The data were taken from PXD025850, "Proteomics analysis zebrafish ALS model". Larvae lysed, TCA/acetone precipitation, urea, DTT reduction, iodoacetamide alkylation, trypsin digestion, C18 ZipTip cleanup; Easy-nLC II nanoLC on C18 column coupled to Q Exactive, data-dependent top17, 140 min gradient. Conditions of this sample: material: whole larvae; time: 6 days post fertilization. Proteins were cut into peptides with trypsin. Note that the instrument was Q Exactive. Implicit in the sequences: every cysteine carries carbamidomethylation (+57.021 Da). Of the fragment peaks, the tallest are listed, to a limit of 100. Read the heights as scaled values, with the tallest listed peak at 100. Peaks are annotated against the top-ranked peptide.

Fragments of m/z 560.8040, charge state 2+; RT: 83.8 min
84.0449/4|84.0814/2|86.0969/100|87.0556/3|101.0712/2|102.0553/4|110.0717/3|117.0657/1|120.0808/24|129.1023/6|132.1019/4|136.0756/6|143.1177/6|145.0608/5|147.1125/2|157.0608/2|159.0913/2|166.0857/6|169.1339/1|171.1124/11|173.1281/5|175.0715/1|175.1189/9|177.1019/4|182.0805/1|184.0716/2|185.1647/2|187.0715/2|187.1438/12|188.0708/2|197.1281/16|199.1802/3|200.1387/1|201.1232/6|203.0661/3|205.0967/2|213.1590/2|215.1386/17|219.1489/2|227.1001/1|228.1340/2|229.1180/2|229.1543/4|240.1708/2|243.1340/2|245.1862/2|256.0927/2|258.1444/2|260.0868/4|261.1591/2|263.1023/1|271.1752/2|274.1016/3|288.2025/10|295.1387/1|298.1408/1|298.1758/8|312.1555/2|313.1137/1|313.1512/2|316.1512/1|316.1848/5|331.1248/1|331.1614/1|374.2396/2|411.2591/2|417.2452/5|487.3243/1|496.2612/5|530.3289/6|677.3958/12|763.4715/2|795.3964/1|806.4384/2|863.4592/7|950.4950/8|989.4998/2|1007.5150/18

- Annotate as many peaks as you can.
  175.1189 is y1 +R | 288.2025 is y2 +L | 417.2452 is y3 +E | 530.3289 is y4 +L | 677.3958 is y5 +F | 806.4384 is y6 +E | 863.4592 is y7 +G | 950.4950 is y8 +S | 1007.5150 is y9 +G | 171.1124 is b2 +IG | 258.1444 is b3 +S | 271.1752 is y2-NH3 | 989.4998 is y9-H2O | 143.1177 is a2 | 117.0657 is GS-CO internal | 145.0608 is GS internal | 187.0715 is GE internal | 215.1386 is LE-CO internal | 243.1340 is LE internal | 256.0927 is SGE-H2O internal | 261.1591 is FL internal | 274.1016 is SGE internal | 331.1248 is GSGE internal | 84.0449 is imm(E-H2O) | 86.0969 is imm(L/I) | 102.0553 is imm(E) | 120.0808 is imm(F)

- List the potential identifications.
  1) IGSGEFLELR [near certain, 99%]

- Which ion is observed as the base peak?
  m/z 86.0969 is labelled imm(L/I), which refers to the immonium ion of leucine or isoleucine.

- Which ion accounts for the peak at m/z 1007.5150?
  At m/z 1007.5150: y9, corresponding to the last 9 residues (GSGEFLELR), charge 1+.